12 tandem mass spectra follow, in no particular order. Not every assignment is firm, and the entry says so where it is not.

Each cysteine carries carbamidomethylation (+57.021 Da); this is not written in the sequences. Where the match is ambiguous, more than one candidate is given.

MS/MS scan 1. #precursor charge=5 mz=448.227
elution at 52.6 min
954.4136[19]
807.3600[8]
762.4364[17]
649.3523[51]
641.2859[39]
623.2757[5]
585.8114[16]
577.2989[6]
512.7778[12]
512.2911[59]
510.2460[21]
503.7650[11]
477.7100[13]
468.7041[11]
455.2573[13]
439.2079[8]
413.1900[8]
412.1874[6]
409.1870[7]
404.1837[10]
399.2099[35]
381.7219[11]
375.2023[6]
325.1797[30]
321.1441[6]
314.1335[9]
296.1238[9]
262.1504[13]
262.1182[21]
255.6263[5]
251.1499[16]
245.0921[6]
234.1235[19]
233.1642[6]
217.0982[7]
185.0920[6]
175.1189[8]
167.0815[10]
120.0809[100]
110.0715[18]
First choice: PGFHAMPSEIFNFLHLHSR (firm)
Calculated monoisotopic mass: 2236.1000 Da | Protein: Alpha-2,8-sialyltransferase 8E (ST8SIA5, O15466) | Precursor neutral mass: 2236.099 Da
Identified fragments: H immonium 110.0715, F immonium 120.0809, int PS-H2O 167.0815, y1 175.1189, int PS 185.0920, int FN-CO 234.1235, int LH 251.1499, b5++ 255.6263, int FN 262.1182, y2 262.1504, int PSE-H2O 296.1238, int PSE 314.1335, b6++ 321.1441, y5++ 325.1797, int IFN 375.2023, y6++ 381.7219, y3 399.2099, b8-H2O++ 404.1837, int FNF 409.1870, b8++ 413.1900, b4 439.2079, y7++ 455.2573, b9-H2O++ 468.7041, b9++ 477.7100, y8-NH3++ 503.7650, b5 510.2460, y4 512.2911, y9-NH3++ 577.2989, y9++ 585.8114, b6-H2O 623.2757, b6 641.2859, y5 649.3523, y6 762.4364, b8-H2O 807.3600, b9 954.4136

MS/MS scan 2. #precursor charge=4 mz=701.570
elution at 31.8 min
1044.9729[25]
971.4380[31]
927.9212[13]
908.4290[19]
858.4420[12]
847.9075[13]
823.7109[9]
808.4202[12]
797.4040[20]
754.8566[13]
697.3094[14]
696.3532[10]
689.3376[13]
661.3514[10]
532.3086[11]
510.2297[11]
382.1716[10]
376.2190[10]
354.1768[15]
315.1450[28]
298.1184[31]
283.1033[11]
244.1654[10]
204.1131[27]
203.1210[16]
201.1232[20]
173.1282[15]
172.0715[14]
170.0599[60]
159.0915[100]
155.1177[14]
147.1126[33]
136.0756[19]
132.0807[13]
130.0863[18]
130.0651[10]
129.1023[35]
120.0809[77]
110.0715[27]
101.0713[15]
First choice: WQEGNVFSCSVMHEALHNHYTQK with an M+1 precursor (good)
Calculated monoisotopic mass: 2801.2439 Da | Protein: Immunoglobulin heavy constant gamma 4 (IGHG4, P01861) | Precursor neutral mass: 2802.251 Da (M+1 peak)
Identified fragments: Q immonium 101.0713, H immonium 110.0715, F immonium 120.0809, y1-H2O 129.1023, y1-NH3 130.0863, Y immonium 136.0756, y1 147.1126, W immonium 159.0915, int GN 172.0715, b2-NH3 298.1184, b2 315.1450, y3 376.2190, y11++ 689.3376, y12++ 754.8566, y14++ 847.9075, y15++ 927.9212, y16++ 971.4380, y17++ 1044.9729

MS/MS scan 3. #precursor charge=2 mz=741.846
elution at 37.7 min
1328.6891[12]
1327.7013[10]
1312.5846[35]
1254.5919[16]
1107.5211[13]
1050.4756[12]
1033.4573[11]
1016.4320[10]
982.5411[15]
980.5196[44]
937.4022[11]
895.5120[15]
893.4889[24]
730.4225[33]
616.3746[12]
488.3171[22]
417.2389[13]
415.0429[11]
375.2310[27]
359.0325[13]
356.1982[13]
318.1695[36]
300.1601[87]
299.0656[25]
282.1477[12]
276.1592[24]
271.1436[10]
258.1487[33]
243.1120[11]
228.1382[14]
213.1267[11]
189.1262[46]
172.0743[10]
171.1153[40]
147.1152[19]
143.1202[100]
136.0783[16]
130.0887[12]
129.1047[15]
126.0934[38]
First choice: AVGN(deam)CSYNQLVEK (good)
Calculated monoisotopic mass: 1481.6820 Da | Protein: Ubiquitin carboxyl-terminal hydrolase MINDY-2 (MINDY2, Q8NBR6) | Precursor neutral mass: 1481.677 Da
Identified fragments: y1-H2O 129.1047, y1-NH3 130.0887, Y immonium 136.0783, a2 143.1202, y1 147.1152, b2 171.1153, b3 228.1382, int NQ 243.1120, y2-H2O 258.1487, y2 276.1592, int NQL 356.1982, y3 375.2310, y4 488.3171, y5 616.3746, y6 730.4225, y7 893.4889, y8 980.5196

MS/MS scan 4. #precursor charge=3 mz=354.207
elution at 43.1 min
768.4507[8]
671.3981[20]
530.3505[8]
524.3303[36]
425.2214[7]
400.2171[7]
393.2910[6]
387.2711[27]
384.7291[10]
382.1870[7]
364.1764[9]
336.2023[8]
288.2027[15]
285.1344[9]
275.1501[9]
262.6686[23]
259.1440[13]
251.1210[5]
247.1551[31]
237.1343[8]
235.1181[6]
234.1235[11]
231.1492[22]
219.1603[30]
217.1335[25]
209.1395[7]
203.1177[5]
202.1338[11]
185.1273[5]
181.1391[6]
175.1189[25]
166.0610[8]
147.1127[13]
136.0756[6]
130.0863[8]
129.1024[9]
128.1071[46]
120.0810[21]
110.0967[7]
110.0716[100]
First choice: (ac)-LHPFHVIR (firm)
Calculated monoisotopic mass: 1059.5978 Da | Precursor neutral mass: 1059.599 Da
Identified fragments: H immonium 110.0716, F immonium 120.0810, a1 128.1071, y1 175.1189, int HV-CO 209.1395, int HP 235.1181, int HV 237.1343, y4++ 262.6686, b2-H2O 275.1501, int FH 285.1344, y2 288.2027, y5++ 336.2023, int HPF 382.1870, y6++ 384.7291, y3 387.2711, y4 524.3303, y5 671.3981, y6 768.4507

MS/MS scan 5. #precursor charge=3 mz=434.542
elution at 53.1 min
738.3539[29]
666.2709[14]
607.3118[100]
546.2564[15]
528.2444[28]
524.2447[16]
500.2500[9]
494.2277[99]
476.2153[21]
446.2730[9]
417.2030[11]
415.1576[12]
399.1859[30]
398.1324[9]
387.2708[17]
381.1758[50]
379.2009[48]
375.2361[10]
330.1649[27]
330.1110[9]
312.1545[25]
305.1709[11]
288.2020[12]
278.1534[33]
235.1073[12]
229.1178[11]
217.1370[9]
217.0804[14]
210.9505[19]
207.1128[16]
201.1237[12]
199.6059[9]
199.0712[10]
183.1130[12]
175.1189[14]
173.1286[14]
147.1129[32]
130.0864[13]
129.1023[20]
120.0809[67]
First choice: ESLSFMIDTMK (firm)
Calculated monoisotopic mass: 1300.6043 Da | Protein: Serine hydrolase-like protein 2 (SERHL2, Q9H4I8) | Precursor neutral mass: 1300.604 Da
Identified fragments: F immonium 120.0809, y1-H2O 129.1023, y1-NH3 130.0864, y1 147.1129, int SL-CO 173.1286, int SL-H2O 183.1130, b2-H2O 199.0712, int SL 201.1237, int SF-CO 207.1128, b2 217.0804, int ID 229.1178, int SF 235.1073, y2 278.1534, b3-H2O 312.1545, b3 330.1649, y3 379.2009, b4-H2O 399.1859, y4-H2O 476.2153, y4 494.2277, b5-H2O 546.2564, y5 607.3118, y6 738.3539

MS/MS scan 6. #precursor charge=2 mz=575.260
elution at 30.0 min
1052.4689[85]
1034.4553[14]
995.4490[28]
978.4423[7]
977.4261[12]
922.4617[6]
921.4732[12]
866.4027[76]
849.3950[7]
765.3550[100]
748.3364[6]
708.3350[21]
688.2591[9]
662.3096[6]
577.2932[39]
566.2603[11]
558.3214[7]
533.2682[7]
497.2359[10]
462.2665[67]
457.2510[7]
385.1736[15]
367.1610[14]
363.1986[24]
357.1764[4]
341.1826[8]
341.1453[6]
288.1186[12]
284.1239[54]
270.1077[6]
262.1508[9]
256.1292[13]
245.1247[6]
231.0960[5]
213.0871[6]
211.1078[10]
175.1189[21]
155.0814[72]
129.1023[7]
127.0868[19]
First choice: PGETGMDVTSR (good)
Calculated monoisotopic mass: 1148.5132 Da | Protein: Kelch-like protein 20 (KLHL20, Q9Y2M5) | Precursor neutral mass: 1148.505 Da
Identified fragments: a2 127.0868, b2 155.0814, y1 175.1189, int ET-H2O 213.0871, int ET 231.0960, y2-NH3 245.1247, a3 256.1292, y2 262.1508, int GET-H2O 270.1077, b3 284.1239, int GET 288.1186, a4 357.1764, y3 363.1986, b4-H2O 367.1610, b4 385.1736, y4 462.2665, precursor-H2O++ 566.2603, y5 577.2932, b7 688.2591, y6 708.3350, y7-NH3 748.3364, y7 765.3550, y8 866.4027, y9-H2O 977.4261, y9 995.4490, y10-H2O 1034.4553, y10 1052.4689

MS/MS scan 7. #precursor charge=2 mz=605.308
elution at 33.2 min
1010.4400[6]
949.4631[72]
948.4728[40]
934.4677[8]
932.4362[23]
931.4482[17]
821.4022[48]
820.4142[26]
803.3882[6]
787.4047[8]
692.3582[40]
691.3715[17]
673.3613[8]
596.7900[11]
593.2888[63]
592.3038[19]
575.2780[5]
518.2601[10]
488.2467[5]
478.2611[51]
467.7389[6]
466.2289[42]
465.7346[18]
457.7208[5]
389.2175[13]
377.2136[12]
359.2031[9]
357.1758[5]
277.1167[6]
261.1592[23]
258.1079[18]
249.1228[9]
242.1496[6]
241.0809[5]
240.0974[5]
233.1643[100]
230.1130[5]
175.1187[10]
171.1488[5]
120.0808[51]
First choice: FIQEVN(deam)TTTR (firm)
Calculated monoisotopic mass: 1208.6037 Da | Protein: Fibronectin type III domain-containing protein 5 (FNDC5, Q8NAU1) | Precursor neutral mass: 1208.601 Da
Identified fragments: F immonium 120.0808, y1 175.1187, int QE-CO 230.1130, a2 233.1643, int QE-H2O 240.0974, int IQ 242.1496, int QE 258.1079, b2 261.1592, int QEV 357.1758, y3-H2O 359.2031, y3 377.2136, b3 389.2175, y8-H2O++ 466.2289, y4 478.2611, b4 518.2601, y5-H2O 575.2780, y5 593.2888, precursor-NH3++ 596.7900, y6 692.3582, y7-H2O 803.3882, y7 821.4022, y8-H2O 931.4482, y8-NH3 932.4362, y8 949.4631

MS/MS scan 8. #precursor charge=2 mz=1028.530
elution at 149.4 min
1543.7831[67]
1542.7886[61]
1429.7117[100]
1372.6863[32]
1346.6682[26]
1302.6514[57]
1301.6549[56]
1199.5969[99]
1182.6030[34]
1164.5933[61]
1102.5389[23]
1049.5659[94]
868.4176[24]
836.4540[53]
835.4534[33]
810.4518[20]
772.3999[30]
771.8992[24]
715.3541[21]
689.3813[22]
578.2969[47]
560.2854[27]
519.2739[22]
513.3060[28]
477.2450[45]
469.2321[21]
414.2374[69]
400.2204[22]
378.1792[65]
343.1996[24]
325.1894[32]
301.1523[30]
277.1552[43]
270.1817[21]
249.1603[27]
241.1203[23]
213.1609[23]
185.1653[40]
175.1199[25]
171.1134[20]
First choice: ITQAVLGAHDGGVFGLCALR with an M+1 precursor (good)
Calculated monoisotopic mass: 2054.0731 Da | Protein: Echinoderm microtubule-associated protein-like 2 (EML2, O95834) | Precursor neutral mass: 2055.045 Da (M+1 peak)
Identified fragments: int AV 171.1134, y1 175.1199, int VL-CO 185.1653, int VL 213.1609, int VLG 270.1817, int TQA 301.1523, b3-H2O 325.1894, b3 343.1996, int TQAV 400.2204, b4 414.2374, b5 513.3060, y4 519.2739, y6 689.3813, y14++ 715.3541, y15++ 771.8992, y15++ iso1 772.3999, y7 836.4540, y10 1049.5659, y11 1164.5933, y12 1301.6549, y12 iso1 1302.6514, y13 1372.6863, y14 1429.7117, y15 1542.7886, y15 iso1 1543.7831

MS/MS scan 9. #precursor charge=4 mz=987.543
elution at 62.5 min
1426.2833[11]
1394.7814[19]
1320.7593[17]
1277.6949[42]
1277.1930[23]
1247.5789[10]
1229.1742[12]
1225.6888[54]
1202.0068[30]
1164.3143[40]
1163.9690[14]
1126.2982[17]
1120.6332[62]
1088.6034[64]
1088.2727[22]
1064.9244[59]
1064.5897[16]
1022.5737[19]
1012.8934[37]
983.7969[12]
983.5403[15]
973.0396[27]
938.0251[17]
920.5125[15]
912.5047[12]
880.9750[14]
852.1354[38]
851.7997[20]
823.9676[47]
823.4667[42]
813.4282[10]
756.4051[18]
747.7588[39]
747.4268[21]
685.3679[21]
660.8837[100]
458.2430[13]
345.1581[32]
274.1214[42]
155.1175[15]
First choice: (carb)-VMAINLAGVGKPSLPSEPVVALDPIDPPGKPEVINITR (good)
Calculated monoisotopic mass: 3946.1602 Da | Protein: Titin (TTN, Q8WZ42) | Precursor neutral mass: 3946.143 Da
Identified fragments: b2 274.1214, b3 345.1581, b4 458.2430, y12++ 660.8837, b6 685.3679, y21+++ 747.4268, y21+++ iso1 747.7588, b7 756.4051, b8 813.4282, y15++ 823.4667, y15++ iso1 823.9676, y24+++ 851.7997, y24+++ iso1 852.1354, y16++ 880.9750, y18++ 973.0396, y19++ 1022.5737, y31+++ 1064.5897, y32+++ 1088.2727, y32+++ iso1 1088.6034, y21++ 1120.6332, y34+++ 1163.9690, y24++ 1277.1930, y24++ iso1 1277.6949, y12 1320.7593, b14 1394.7814

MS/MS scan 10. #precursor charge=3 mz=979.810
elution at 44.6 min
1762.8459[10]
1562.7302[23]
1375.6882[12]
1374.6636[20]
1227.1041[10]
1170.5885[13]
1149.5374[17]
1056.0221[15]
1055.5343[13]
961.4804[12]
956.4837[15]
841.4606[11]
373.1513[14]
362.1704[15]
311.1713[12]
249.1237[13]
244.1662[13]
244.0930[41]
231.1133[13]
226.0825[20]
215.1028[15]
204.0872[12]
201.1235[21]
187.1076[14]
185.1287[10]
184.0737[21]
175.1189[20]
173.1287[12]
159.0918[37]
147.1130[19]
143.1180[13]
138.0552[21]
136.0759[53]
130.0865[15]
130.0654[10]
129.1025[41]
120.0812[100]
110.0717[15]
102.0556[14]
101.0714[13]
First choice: ENIQDNISLFSLGMGFDVDYDFLKR with an M+1 precursor (fair) or ENIQDN(deam)ISLFSLGMGFDVDYDFLKR (speculative)
Protein: Inter-alpha-trypsin inhibitor heavy chain H2 (ITIH2, P19823) | Precursor neutral mass: 2936.408 Da (M+1 peak)
Identified fragments, assuming the first: Q immonium 101.0714, a1 102.0556, F immonium 120.0812, Y immonium 136.0759, int IS-CO 173.1287, y1 175.1189, int DV-CO 187.1076, int IS 201.1235, int DV 215.1028, b2-H2O 226.0825, b2 244.0930, int FDV 362.1704, y6 841.4606, y7 956.4837, y8 1055.5343, y9 1170.5885, b12 1374.6636, b14 1562.7302, y15 1762.8459

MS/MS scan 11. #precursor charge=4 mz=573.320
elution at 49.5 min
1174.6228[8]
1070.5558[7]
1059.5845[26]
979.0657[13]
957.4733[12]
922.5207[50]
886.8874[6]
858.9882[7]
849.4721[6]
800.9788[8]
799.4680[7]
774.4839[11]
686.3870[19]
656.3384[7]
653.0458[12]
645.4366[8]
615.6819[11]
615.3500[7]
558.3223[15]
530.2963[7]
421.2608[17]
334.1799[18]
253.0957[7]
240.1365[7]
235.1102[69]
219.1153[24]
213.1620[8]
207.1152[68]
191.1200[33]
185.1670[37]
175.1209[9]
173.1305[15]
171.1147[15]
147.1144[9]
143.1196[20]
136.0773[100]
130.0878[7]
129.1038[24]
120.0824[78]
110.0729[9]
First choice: YAVIGADLRDLSELEEKLKK (good)
Calculated monoisotopic mass: 2289.2580 Da | Protein: Leucine carboxyl methyltransferase 1 (LCMT1, Q9UIC8) | Precursor neutral mass: 2289.251 Da
Identified fragments: y1-H2O 129.1038, y1-NH3 130.0878, Y immonium 136.0773, int AV-CO 143.1196, y1 147.1144, int AV 171.1147, int VI-CO 185.1670, a2 207.1152, int VI 213.1620, b2 235.1102, b3 334.1799, y16+++ 615.3500, y16+++ iso1 615.6819, y5 645.4366, y17+++ 653.0458, y6 774.4839, y13++ 800.9788, y16++ 922.5207, y17++ 979.0657

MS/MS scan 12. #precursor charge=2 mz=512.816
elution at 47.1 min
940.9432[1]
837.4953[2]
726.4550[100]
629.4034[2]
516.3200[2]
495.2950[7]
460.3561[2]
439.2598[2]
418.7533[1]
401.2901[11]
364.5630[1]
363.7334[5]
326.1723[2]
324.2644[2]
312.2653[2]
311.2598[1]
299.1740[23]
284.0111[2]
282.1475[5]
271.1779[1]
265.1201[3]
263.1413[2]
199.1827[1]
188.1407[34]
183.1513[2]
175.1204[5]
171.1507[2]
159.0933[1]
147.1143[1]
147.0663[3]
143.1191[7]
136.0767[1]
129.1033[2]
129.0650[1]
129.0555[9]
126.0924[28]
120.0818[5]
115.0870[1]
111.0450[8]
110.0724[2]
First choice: (ac)-KQPLDLIR (good) or K(ac)QPLDLIR (speculative)
Calculated monoisotopic mass: 1023.6077 Da | Protein: Anoctamin-6 (ANO6, Q4KMQ2) | Precursor neutral mass: 1023.617 Da
Identified fragments, assuming the first: a1 143.1191, y1 175.1204, a2 271.1779, b2-NH3 282.1475, b2 299.1740, int PLD 326.1723, y6++ 363.7334, y3 401.2901, y7-H2O++ 418.7533, int PLDL 439.2598, y4 516.3200, y5 629.4034, y6 726.4550, y7-NH3 837.4953

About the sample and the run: Sample origin: Homo sapiens. The digesting enzyme was trypsin. Fragmentation was carried out by HCD.